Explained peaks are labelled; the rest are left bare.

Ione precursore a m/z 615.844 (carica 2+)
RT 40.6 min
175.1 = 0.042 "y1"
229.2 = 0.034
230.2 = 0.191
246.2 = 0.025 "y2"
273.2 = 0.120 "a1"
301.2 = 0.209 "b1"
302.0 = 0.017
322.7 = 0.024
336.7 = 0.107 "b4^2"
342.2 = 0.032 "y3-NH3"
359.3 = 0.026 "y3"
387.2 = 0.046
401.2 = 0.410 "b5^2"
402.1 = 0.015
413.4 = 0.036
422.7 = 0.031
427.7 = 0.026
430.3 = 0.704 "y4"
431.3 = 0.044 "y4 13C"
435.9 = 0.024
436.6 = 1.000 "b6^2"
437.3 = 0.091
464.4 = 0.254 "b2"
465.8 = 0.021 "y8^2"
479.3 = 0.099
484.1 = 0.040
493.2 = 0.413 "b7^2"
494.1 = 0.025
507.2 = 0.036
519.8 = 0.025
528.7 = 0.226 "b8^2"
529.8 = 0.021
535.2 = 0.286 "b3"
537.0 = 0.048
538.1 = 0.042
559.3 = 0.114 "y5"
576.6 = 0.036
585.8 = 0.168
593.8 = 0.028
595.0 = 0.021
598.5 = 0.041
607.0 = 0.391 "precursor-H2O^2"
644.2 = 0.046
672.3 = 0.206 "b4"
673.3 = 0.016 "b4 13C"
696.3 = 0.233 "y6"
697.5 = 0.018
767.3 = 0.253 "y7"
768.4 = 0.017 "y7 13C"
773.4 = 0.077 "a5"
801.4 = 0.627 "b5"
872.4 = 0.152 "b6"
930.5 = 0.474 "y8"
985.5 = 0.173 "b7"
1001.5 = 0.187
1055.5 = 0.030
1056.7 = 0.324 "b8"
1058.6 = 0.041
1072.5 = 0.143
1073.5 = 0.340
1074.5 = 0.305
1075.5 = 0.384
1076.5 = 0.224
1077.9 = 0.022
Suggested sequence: (tmt)-AYAHEALAR [0.99]
Chemical formula: C52[13C]4H88N15[15N]O15
Theoretical neutral mass: 1229.6720 Da
Backbone bonds with an ion: 8 of 8
Measured neutral mass: 1229.673 Da

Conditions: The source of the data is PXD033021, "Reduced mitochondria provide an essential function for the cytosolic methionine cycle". Derived from Paratrimastix pyriformis. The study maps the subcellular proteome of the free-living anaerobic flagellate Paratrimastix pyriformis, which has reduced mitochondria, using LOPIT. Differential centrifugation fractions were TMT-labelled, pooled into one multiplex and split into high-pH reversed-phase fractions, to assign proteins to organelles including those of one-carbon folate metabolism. Sample details: material: cells; tmt channels: differential centrifugation subcellular fractions (LOPIT). Protein cleavage by trypsin. Instrument: Orbitrap Fusion; fragmentation: CID. MS2 resolution: low (0.5 m/z tolerance).